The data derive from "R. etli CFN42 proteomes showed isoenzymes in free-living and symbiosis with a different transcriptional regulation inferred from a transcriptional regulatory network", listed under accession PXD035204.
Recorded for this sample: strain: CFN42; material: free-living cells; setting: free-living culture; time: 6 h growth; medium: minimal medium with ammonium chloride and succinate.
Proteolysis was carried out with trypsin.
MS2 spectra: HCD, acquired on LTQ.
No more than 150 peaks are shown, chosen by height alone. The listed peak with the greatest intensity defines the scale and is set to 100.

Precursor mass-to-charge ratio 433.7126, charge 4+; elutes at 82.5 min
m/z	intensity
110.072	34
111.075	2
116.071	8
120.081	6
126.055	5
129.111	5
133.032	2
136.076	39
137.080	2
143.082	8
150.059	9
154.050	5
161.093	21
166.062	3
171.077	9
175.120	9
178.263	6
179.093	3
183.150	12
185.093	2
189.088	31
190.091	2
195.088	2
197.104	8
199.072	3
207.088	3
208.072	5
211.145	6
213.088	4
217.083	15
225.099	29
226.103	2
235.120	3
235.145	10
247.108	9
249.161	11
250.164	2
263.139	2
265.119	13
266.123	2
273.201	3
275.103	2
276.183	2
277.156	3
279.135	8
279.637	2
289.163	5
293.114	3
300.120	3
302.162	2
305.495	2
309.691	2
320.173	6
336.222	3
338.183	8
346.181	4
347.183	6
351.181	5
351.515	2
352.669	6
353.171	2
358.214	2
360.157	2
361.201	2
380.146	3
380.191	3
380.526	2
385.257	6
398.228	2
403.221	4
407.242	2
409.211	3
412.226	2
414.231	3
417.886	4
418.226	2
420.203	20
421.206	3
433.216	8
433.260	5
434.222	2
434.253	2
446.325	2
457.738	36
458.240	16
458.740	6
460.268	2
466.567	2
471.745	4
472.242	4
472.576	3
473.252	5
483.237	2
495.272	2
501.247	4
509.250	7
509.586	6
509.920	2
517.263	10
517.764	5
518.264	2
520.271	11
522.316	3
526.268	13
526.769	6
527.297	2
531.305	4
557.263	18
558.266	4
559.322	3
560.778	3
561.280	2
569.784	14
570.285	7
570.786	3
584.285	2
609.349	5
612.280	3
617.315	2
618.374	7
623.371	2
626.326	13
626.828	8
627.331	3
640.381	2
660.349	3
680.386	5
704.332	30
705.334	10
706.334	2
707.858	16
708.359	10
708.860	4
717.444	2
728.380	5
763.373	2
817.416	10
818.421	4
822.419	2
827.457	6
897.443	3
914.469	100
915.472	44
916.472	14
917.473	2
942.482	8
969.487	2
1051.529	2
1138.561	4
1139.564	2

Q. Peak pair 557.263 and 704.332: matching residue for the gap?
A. The difference is 147.069, which corresponds to phenylalanine (F), residue mass 147.068.

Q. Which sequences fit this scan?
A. TSEYLSHPIFHMNR
ID confidence: confident

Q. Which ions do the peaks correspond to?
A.
175.120: y(1)+
289.163: y(2)+
420.203: y(3)+
557.263: y(4)+
279.135: y(4)++
704.332: y(5)+
352.669: y(5)++
817.416: y(6)+
409.211: y(6)++
914.469: y(7)+
457.738: y(7)++
305.495: y(7)+++
1051.529: y(8)+
526.268: y(8)++
351.181: y(8)+++
1138.561: y(9)+
569.784: y(9)++
380.191: y(9)+++
626.326: y(10)++
417.886: y(10)+++
707.858: y(11)++
189.088: b(2)+
897.443: y(7)-NH3+
560.778: y(9)-H2O++
617.315: y(10)-H2O++
763.373: y(12)-H2O++
171.077: b(2)-H2O+
300.120: b(3)-H2O+
161.093: a(2)+
183.150: internal PI-CO
197.104: internal SH-CO
199.072: internal SE-H2O
207.088: internal SH-H2O
211.145: internal PI
217.083: internal SE
225.099: internal SH
235.120: internal HP
249.161: internal YL-CO
265.119: internal EY-CO
275.103: internal EY-H2O
277.156: internal YL
293.114: internal EY
320.173: internal LSH-H2O
338.183: internal LSH
358.214: internal PIF
380.146: internal SEY
495.272: internal HPIF
501.247: internal YLSH
110.072: imm H
120.081: imm F
136.076: imm Y
111.075: imm H M+1
137.080: imm Y M+1
190.091: b(2)+ M+1
226.103: internal SH M+1
250.164: internal YL-CO M+1
266.123: internal EY-CO M+1
279.637: y(4)++ M+1
351.515: y(8)+++ M+1
353.171: y(5)++ M+1
380.526: y(9)+++ M+1
421.206: y(3)+ M+1
458.240: y(7)++ M+1
458.740: y(7)++ M+2
526.769: y(8)++ M+1
558.266: y(4)+ M+1
561.280: y(9)-H2O++ M+1
570.285: y(9)++ M+1
570.786: y(9)++ M+2
626.828: y(10)++ M+1
627.331: y(10)++ M+2
705.334: y(5)+ M+1
706.334: y(5)+ M+2
708.359: y(11)++ M+1
708.860: y(11)++ M+2
818.421: y(6)+ M+1
915.472: y(7)+ M+1
916.472: y(7)+ M+2
917.473: y(7)+ M+3
1139.564: y(9)+ M+1

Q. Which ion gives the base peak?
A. That's y(7)+ at m/z 914.469, in other words the last 7 residues (PIFHMNR), charge 1+.

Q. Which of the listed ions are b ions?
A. b2.